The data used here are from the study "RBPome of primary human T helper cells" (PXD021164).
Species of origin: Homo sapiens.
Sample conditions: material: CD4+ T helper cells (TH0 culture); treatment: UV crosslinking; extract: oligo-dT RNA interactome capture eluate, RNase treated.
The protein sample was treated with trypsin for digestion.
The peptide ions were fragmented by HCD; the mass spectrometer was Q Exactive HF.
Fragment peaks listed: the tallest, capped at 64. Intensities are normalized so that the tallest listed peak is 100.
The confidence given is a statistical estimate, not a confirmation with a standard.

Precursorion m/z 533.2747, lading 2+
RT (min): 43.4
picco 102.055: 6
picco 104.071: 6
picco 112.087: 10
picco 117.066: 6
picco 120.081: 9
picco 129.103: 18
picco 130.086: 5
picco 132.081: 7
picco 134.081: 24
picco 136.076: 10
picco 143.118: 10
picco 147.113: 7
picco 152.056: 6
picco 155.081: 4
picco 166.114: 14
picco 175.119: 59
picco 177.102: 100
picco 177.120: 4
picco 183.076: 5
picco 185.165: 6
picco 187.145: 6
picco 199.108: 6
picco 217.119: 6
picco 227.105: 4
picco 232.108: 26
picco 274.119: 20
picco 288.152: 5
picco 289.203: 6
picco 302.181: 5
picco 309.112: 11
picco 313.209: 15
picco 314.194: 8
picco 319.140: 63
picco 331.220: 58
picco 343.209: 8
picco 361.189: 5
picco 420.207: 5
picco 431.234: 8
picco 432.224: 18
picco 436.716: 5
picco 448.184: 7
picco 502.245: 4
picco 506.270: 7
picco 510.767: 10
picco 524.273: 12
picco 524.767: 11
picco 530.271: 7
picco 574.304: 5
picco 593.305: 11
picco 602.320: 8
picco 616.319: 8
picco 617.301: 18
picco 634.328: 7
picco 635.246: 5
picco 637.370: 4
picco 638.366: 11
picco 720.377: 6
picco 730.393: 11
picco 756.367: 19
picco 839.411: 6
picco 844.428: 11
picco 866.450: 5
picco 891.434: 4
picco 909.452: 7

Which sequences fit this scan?
(+57.02)-FNISTDRR (confidence 0.90)

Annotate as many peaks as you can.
[(112.09, "imm R-NH3"), (120.08, "imm F"), (175.12, "y1"), (177.10, "a1"), (313.21, "y2-H2O"), (314.19, "y2-NH3"), (319.14, "b2"), (331.22, "y2"), (431.23, "y7++"), (432.22, "b3"), (524.27, "precursor-H2O++"), (524.77, "precursor-NH3++"), (530.27, "y4-NH3"), (616.32, "y5-H2O"), (617.30, "y5-NH3"), (634.33, "y5"), (844.43, "y7-NH3"), (891.43, "b7")]

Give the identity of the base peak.
You are looking at a1 at m/z 177.102, which corresponds to the first residue (F), charge 1+, minus CO.

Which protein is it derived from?
Cold shock domain-containing protein E1 (CSDE1, O75534), residues 318 to 325.